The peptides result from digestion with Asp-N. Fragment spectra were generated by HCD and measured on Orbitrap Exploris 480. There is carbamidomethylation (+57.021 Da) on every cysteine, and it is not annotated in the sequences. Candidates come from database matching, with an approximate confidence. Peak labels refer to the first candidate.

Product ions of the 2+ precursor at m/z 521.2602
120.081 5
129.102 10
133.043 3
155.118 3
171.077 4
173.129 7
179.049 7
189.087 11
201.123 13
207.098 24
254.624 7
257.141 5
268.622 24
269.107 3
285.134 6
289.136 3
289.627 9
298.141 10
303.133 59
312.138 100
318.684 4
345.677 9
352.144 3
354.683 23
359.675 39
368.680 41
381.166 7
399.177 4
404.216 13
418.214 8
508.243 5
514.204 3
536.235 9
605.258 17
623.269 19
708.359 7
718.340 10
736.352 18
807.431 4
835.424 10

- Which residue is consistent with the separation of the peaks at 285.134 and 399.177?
  The step is 114.043; asparagine (N) has residue mass 114.043 and matches it.

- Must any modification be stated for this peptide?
  Modifications to report: none.

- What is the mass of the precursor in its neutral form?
  The m/z less the proton mass (1.00728), all multiplied by 2, is 1040.506 Da.

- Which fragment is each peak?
  120.081 = imm(F), 173.129 = int. SL-CO, 189.087 = y2-H2O, 201.123 = int. SL, 207.098 = y2, 257.141 = a2, 268.622 = b4^2, 285.134 = b2, 303.133 = b5-H2O^2, 312.138 = b5^2, 359.675 = b6-H2O^2, 368.680 = b6^2, 381.166 = b3-H2O, 399.177 = b3, 418.214 = b7^2, 508.243 = a4, 536.235 = b4, 605.258 = b5-H2O, 623.269 = b5, 708.359 = a6, 718.340 = b6-H2O, 736.352 = b6, 807.431 = a7, 835.424 = b7

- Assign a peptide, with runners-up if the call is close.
  HFNHSLVTS, 0.99

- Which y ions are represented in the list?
  y2.

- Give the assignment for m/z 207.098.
  The signal at m/z 207.098 is annotated y2: the last 2 residues (TS), charge 1+.